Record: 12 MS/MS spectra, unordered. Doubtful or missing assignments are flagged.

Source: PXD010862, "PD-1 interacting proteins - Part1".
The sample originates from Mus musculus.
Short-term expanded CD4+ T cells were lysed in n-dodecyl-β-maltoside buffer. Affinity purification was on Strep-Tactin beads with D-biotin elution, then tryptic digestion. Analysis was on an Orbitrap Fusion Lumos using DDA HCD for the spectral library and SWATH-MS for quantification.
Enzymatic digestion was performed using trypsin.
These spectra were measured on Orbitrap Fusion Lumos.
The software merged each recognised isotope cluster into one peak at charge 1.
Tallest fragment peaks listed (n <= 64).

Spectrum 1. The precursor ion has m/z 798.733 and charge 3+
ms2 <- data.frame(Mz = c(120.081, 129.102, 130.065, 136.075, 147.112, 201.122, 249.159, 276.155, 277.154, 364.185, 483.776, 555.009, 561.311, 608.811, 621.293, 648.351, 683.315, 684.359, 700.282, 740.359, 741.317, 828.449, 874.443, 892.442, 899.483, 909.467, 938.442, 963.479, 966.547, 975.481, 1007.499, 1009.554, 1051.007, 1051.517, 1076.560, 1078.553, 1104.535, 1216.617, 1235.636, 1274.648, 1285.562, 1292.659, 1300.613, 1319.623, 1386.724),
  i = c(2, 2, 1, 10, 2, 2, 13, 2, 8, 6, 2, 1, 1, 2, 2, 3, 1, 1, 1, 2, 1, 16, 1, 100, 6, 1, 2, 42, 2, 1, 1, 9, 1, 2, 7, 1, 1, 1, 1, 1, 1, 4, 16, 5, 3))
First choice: YLSPVSAEGAQGGTIAPM(+15.99)TGTIEK
Chance of being right: 90%
Alternatives: none
Neutral mass: 2393.177 Da
Explained peaks: 147.112 (y1), 276.155 (y2), 648.351 (y6), 892.442 (y8), 963.479 (y9), 1076.560 (y10), 277.154 (b2), 364.185 (b3), 975.481 (b10), 129.102 (y1-H2O), 828.449 (y8-CH4SO), 899.483 (y9-CH4SO), 1216.617 (y12-H2O), 608.811 (y12-H2O++), 1007.499 (y21-NH3++), 1051.007 (y22-NH3++), 1300.613 (b14-H2O), 249.159 (a2), 201.122 (internal LS), 136.075 (immonium Y), 1051.517 (y22-NH3++ iso1)

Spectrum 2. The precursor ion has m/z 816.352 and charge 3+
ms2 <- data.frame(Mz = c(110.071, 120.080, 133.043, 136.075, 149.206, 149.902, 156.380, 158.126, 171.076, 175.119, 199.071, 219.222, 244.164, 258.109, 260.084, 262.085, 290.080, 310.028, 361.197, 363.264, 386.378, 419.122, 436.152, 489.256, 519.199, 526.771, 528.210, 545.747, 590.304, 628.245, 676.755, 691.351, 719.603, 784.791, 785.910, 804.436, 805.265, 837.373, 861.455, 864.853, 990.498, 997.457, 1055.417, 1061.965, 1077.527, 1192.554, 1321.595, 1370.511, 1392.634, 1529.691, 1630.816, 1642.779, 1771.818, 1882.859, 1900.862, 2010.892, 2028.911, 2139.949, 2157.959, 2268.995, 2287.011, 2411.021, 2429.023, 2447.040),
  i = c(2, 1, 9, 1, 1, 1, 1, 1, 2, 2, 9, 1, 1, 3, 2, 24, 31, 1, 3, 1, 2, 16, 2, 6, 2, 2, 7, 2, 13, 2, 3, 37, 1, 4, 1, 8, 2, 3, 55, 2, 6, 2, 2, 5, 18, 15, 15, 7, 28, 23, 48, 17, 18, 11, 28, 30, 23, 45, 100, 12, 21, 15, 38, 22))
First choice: C(+57.02)EEQEELHAEDSEGLTTQWR
Chance of being right: 99%
Alternatives: none
Neutral mass: 2446.034 Da
Explained peaks: 175.119 (y1), 361.197 (y2), 489.256 (y3), 590.304 (y4), 691.351 (y5), 804.436 (y6), 861.455 (y7), 990.498 (y8), 1077.527 (y9), 1192.554 (y10), 1321.595 (y11), 1392.634 (y12), 1529.691 (y13), 1642.779 (y14), 1771.818 (y15), 1900.862 (y16), 2028.911 (y17), 2157.959 (y18), 2287.011 (y19), 290.080 (b2), 419.122 (b3), 805.265 (b6), 1055.417 (b8), 528.210 (b8++), 628.245 (b10++), 1370.511 (b11), 1882.859 (y16-H2O), 2010.892 (y17-H2O), 2139.949 (y18-H2O), 2268.995 (y19-H2O), 519.199 (b8-H2O++), 676.755 (b11-H2O++), 784.791 (b13-H2O++), 133.043 (a1), 262.085 (a2), 2447.040 (parent), 258.109 (internal EQ), 110.071 (immonium H)

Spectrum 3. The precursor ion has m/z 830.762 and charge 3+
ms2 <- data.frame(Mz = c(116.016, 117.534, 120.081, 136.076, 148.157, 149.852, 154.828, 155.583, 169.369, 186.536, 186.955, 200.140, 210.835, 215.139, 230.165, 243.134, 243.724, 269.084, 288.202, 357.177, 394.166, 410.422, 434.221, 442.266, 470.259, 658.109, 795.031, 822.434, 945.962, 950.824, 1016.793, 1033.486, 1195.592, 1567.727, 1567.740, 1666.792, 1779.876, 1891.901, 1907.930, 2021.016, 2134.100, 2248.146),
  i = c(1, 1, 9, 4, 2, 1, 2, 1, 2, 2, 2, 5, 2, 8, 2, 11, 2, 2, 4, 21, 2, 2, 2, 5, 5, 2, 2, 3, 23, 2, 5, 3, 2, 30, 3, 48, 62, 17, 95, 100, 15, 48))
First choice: LENLLQLVSAEDFEKEKEEAR
Chance of being right: 90%
Alternatives: none
Neutral mass: 2489.264 Da
Explained peaks: 1567.727 (y13), 1666.792 (y14), 1779.876 (y15), 1907.930 (y16), 2021.016 (y17), 2134.100 (y18), 2248.146 (y19), 243.134 (b2), 357.177 (b3), 470.259 (b4), 945.962 (y16-NH3++), 215.139 (a2), 442.266 (a4), 120.081 (immonium F)

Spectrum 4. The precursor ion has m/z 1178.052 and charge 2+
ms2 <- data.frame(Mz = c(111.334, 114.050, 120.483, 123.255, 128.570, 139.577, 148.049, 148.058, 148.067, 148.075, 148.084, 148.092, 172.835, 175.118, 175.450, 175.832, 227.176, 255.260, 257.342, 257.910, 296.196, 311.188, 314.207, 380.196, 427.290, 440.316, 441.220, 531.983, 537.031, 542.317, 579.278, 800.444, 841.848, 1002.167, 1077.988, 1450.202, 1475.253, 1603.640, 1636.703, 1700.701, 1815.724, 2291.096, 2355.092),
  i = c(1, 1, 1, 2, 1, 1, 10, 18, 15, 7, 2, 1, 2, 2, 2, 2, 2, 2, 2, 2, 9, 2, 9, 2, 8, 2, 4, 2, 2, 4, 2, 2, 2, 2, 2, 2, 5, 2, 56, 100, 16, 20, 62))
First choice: ISLLLDPGSFM(+15.99)ESDM(+15.99)FVEHR
Chance of being right: 90%
Alternatives: none
Neutral mass: 2354.089 Da
Explained peaks: 175.118 (y1), 441.220 (y3), 1603.640 (y13), 1700.701 (y14), 1815.724 (y15), 1077.988 (y18++), 314.207 (b3), 427.290 (b4), 1636.703 (y14-CH4SO), 841.848 (y14-H2O++), 296.196 (b3-H2O), 2355.092 (parent)

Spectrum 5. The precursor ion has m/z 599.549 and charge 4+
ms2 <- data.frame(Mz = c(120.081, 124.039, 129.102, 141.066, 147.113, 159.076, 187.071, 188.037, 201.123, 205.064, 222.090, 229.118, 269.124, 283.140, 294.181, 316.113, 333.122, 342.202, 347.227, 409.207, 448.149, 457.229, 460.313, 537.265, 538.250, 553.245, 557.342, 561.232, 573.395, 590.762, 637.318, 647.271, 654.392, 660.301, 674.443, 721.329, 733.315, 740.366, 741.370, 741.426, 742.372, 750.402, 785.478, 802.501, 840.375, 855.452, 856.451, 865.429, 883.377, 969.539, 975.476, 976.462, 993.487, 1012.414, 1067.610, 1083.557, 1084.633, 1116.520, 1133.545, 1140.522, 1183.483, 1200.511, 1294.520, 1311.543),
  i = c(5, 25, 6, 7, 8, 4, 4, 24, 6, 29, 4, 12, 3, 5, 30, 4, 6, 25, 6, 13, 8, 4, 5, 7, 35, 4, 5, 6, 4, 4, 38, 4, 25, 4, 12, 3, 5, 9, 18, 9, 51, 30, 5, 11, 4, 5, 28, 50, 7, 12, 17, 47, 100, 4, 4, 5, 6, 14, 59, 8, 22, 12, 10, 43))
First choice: DKEDDGGHSLEQPGQQTLISLK
Chance of being right: 90%
Alternatives: none
Neutral mass: 2394.167 Da
Explained peaks: 147.113 (y1), 347.227 (y3), 460.313 (y4), 573.395 (y5), 674.443 (y6), 802.501 (y7), 1084.633 (y10), 1183.483 (b11), 1311.543 (b12), 733.315 (b14++), 129.102 (y1-H2O), 785.478 (y7-NH3), 1067.610 (y10-NH3), 1294.520 (b12-NH3), 647.271 (b12-H2O++), 1116.520 (b21-NH3++)

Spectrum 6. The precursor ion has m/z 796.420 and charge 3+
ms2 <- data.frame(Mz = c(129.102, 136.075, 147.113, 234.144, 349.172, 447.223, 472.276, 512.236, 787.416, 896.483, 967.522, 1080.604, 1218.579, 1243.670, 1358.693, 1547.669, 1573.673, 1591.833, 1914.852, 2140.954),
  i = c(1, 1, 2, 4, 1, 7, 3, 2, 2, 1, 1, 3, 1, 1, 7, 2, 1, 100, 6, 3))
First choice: RLEPVVSDAIYDSKAPNASNLK
Chance of being right: 90%
Alternatives: none
Neutral mass: 2386.238 Da
Explained peaks: 147.113 (y1), 896.483 (b8), 967.522 (b9), 1080.604 (b10), 1243.670 (b11), 1358.693 (b12), 787.416 (b14++), 129.102 (y1-H2O), 136.075 (immonium Y)

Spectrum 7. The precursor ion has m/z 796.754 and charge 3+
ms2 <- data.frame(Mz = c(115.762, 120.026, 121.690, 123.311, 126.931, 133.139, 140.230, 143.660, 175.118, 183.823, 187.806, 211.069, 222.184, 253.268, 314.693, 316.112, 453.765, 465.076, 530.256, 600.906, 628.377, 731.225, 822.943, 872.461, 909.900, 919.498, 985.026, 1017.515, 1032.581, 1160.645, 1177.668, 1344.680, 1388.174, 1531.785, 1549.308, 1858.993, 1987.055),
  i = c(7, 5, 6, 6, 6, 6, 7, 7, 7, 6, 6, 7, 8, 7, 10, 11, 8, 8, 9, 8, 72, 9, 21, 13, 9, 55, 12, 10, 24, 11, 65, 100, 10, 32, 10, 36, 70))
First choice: ASDKQTLLQNEQLYQPLKDR
Chance of being right: 90%
Alternatives: none
Neutral mass: 2387.240 Da
Explained peaks: 175.118 (y1), 628.377 (y5), 314.693 (y5++), 919.498 (y7), 1032.581 (y8), 1160.645 (y9), 1531.785 (y12), 822.943 (y13++), 1858.993 (y15), 1987.055 (y16), 530.256 (b5), 985.026 (y16-H2O++)

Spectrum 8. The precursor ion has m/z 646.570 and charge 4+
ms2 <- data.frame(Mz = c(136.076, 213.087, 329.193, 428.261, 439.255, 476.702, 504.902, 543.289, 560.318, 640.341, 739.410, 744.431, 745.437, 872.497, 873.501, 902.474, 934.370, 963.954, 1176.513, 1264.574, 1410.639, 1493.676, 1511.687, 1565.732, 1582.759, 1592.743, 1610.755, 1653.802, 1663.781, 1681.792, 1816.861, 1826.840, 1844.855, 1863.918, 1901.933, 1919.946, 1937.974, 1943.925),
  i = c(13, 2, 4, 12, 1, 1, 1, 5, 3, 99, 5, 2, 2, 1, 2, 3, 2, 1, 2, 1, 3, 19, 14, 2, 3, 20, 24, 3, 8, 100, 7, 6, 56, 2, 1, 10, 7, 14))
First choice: KTHIQDNHDGTYTVAYVPDVPGR
Chance of being right: 90%
Alternatives: none
Neutral mass: 2582.251 Da
Explained peaks: 329.193 (y3), 428.261 (y4), 543.289 (y5), 640.341 (y6), 739.410 (y7), 902.474 (y8), 1410.639 (b12), 1511.687 (b13), 1610.755 (b14), 1681.792 (b15), 1844.855 (b16), 1943.925 (b17), 1493.676 (b13-H2O), 1592.743 (b14-H2O), 1663.781 (b15-H2O), 1826.840 (b16-H2O), 963.954 (b17-NH3++), 1582.759 (a14), 1653.802 (a15), 1816.861 (a16), 213.087 (internal PD), 136.076 (immonium Y)

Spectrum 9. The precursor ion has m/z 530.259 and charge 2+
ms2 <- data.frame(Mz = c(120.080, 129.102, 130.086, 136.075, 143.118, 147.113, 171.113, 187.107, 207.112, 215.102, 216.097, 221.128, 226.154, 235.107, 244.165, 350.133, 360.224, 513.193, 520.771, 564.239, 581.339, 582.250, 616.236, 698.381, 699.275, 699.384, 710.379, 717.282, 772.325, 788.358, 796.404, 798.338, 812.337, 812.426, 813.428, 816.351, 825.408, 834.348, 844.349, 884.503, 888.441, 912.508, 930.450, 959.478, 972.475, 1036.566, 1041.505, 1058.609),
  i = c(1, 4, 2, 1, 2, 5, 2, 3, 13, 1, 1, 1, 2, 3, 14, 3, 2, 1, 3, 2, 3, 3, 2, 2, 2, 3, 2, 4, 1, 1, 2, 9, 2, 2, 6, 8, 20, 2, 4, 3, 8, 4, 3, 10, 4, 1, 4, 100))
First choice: SFDEHTVPK
Chance of being right: 99%
Alternatives: none
Neutral mass: 1058.503 Da
Explained peaks: 147.113 (y1), 244.165 (y2), 581.339 (y5), 710.379 (y6), 825.408 (y7), 972.475 (y8), 235.107 (b2), 350.133 (b3), 616.236 (b5), 717.282 (b6), 816.351 (b7), 129.102 (y1-H2O), 130.086 (y1-NH3), 226.154 (y2-H2O), 699.275 (b6-H2O), 798.338 (b7-H2O), 207.112 (a2), 788.358 (a7), 120.080 (immonium F)

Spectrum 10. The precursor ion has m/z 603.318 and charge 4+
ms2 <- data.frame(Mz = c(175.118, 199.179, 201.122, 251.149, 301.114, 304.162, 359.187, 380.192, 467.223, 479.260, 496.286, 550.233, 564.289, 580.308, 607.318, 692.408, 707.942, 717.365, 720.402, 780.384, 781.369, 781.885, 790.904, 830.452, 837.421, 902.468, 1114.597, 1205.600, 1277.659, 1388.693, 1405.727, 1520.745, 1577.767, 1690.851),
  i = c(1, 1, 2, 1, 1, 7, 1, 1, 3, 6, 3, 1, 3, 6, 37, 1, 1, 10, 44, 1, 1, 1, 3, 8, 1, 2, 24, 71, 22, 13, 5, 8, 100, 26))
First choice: HIEVQILGDQYGNILHLYER
Chance of being right: 99%
Alternatives: none
Neutral mass: 2409.243 Da
Explained peaks: 175.118 (y1), 304.162 (y2), 467.223 (y3), 580.308 (y4), 717.365 (y5), 359.187 (y5++), 830.452 (y6), 1114.597 (y9), 1277.659 (y10), 1405.727 (y11), 1520.745 (y12), 1577.767 (y13), 1690.851 (y14), 564.289 (y14+++), 902.468 (y15++), 251.149 (b2), 380.192 (b3), 479.260 (b4), 607.318 (b5), 720.402 (b6), 790.904 (b14++), 1388.693 (y11-NH3), 780.384 (y13-H2O++), 837.421 (y14-NH3++), 692.408 (a6), 301.114 (internal GDQ)

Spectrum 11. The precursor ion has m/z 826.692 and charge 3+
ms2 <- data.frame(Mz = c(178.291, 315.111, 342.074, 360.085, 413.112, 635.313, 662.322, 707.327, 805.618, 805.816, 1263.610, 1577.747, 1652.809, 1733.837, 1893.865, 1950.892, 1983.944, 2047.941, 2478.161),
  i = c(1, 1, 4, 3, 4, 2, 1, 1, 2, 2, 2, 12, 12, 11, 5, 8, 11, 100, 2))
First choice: no reliable match
Neutral mass: 2477.054 Da

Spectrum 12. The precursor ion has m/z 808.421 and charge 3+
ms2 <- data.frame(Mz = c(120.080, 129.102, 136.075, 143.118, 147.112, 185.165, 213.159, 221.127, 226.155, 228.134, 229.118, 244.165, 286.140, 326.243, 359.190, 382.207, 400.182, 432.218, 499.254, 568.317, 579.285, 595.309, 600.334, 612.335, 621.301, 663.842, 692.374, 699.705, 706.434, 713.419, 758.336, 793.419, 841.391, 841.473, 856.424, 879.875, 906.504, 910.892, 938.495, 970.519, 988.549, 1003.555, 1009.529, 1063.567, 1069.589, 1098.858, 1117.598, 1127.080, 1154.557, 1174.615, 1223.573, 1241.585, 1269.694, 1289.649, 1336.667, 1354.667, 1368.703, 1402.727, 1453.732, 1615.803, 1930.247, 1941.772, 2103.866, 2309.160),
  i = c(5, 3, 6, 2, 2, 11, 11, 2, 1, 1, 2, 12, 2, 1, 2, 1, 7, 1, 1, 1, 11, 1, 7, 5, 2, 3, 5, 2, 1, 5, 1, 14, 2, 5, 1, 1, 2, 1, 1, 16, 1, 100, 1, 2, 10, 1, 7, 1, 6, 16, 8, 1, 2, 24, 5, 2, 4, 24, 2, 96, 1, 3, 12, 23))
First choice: IGDYVQQHGGVSLVEQLLQDPK
Chance of being right: 99%
Alternatives: none
Neutral mass: 2422.241 Da
Explained peaks: 147.112 (y1), 244.165 (y2), 359.190 (y3), 600.334 (y5), 713.419 (y6), 841.473 (y7), 970.519 (y8), 1069.589 (y9), 1269.694 (y11), 938.495 (y17++), 1127.080 (y20++), 286.140 (b3), 1154.557 (b11), 1241.585 (b12), 621.301 (b12++), 1354.667 (b13), 1453.732 (b14), 129.102 (y1-H2O), 226.155 (y2-H2O), 1223.573 (b12-H2O), 1336.667 (b13-H2O), 143.118 (a2), 136.075 (immonium Y)